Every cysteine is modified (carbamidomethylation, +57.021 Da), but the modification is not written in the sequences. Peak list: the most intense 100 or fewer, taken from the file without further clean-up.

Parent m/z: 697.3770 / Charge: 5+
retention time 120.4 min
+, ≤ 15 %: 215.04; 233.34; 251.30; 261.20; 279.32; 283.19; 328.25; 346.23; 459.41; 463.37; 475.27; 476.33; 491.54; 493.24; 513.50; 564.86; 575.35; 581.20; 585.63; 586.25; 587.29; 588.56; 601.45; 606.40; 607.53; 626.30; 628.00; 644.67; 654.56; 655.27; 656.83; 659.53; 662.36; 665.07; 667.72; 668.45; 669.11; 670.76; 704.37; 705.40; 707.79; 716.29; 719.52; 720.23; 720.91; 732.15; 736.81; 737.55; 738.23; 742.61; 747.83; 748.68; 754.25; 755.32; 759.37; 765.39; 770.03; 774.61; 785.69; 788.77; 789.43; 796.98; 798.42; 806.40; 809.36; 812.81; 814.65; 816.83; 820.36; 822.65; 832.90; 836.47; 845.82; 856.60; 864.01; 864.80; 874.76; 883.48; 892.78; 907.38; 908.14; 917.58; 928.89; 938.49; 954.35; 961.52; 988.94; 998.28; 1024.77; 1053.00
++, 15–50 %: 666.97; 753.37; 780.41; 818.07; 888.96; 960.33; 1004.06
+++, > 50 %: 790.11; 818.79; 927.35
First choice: DVLFMVDPIDEYAVTQLKEFEGKKLVNITK (90%)
Mods: none
Mass error: +1.9 ppm
Intensity explained: 37%
Cleavages seen: 10 of 29
Taxon: Schizosaccharomyces pombe
Order not shown by the fragments: D1-V2, F4-M5, Y12-V14, T15-K30
Peak labels:
  818.79 y21^3
  960.33 y25^3
  888.96 y23^3
  780.41 y20^3
  737.55 y19^3
  856.60 y22^3
  820.36 b7
  328.25 b3
  606.40 b5
  705.40 b6
  215.04 b2
  917.58 b8
  938.49 y16^2
  607.53 b5 isotope

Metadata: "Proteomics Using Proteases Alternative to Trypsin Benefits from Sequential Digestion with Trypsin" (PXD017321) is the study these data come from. This one is from Schizosaccharomyces pombe OY26. Sample details: strain: oy26; material: whole cell lysate; extract: in-gel digest with AspN. Proteins were digested with Asp-N. Acquisition: CID on LTQ Orbitrap Elite. Fragment masses are of low resolution, good to about 0.5 m/z.